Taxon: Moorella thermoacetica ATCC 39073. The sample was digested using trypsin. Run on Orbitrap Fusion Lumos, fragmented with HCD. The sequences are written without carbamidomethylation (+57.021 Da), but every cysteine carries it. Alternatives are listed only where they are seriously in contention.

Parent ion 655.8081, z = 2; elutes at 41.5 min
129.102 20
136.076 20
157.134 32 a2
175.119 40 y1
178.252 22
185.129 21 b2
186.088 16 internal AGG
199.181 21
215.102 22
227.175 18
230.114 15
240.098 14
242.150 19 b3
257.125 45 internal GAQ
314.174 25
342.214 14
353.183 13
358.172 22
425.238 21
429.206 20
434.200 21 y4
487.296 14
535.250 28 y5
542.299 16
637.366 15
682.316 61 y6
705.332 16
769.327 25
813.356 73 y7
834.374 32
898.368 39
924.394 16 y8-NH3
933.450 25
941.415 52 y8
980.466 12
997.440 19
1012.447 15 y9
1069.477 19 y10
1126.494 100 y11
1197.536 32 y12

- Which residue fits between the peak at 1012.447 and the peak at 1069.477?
  The spacing of 57.030 matches glycine (G), whose residue mass is 57.021.

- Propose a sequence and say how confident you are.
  {"IAGGAQMFTSGDR": "probable, 90%"}

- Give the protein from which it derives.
  Probable chemoreceptor glutamine deamidase CheD (cheD, Q2RKC1), residues 95 to 107 (not unique: other genes encoding it, 1).